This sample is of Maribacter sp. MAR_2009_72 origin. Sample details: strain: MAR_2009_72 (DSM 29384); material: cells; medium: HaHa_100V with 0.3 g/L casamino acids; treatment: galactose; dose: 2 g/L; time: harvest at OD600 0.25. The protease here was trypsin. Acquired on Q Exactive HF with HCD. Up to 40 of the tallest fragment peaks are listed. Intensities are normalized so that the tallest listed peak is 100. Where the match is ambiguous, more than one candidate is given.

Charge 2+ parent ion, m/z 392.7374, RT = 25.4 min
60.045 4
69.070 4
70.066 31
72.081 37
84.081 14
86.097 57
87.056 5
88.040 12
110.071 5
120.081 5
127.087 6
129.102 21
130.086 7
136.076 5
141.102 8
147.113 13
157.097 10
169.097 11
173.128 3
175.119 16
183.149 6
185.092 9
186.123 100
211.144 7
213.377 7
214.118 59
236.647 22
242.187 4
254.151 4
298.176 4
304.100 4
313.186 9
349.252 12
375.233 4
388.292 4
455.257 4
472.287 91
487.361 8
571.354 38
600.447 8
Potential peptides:
1) NVVPISR 85%
2) anything else 15%
Mods: none | Molecular formula: C34H61N11O10 | Calculated monoisotopic mass: 783.4603 Da | Explained intensity: 73% | Cleavages seen: 4 of 6 | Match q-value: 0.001
Marked peaks:
- 60.045: imm S
- 70.066: imm P
- 72.081: imm V
- 86.097: imm L/I
- 87.056: a1
- 175.119: y1
- 183.149: internal PI-CO
- 186.123: a2
- 211.144: internal PI
- 214.118: b2
- 236.647: y4^2
- 298.176: internal PIS
- 313.186: b3
- 375.233: y3
- 455.257: y4-NH3
- 472.287: y4
- 571.354: y5